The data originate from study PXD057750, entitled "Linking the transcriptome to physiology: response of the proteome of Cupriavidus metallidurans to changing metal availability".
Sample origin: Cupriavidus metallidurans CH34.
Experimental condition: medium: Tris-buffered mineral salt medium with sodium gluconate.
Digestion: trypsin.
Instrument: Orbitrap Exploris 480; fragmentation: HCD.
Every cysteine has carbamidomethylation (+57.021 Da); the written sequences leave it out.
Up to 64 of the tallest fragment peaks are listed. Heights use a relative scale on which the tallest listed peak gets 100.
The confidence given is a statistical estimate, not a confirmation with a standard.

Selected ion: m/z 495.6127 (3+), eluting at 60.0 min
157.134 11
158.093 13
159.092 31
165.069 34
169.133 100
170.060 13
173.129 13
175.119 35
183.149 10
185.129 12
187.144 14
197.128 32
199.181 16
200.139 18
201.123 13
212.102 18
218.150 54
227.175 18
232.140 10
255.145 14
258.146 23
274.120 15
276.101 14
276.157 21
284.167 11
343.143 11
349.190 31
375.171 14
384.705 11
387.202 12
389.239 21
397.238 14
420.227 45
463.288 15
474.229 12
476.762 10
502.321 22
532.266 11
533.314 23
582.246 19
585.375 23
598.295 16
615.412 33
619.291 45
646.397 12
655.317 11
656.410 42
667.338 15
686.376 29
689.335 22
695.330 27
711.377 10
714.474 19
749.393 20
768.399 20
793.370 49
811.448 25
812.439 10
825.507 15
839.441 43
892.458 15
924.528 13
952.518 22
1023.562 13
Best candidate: ITRPQDGALIAMAK [99%]
Calculated mass: 1483.8181 Da
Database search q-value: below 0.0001
Protein match: Thioesterase (Rmet_5117, Q1LD00)
Taxon: Cupriavidus metallidurans
Matched peaks: 218.150 = y2 +AK, 349.190 = y3 +M, 420.227 = y4 +A, 533.314 = y5 +I, 646.397 = y6 +L, 686.376 = y13++, 711.377 = b6, 768.399 = b7 +G, 384.705 = b7++, 839.441 = b8 +A, 952.518 = b9 +L, 476.762 = b9++, 200.139 = y2-H2O, 201.123 = y2-NH3, 197.128 = b2-H2O, 187.144 = a2, 811.448 = a8, 924.528 = a9, 274.120 = internal AMA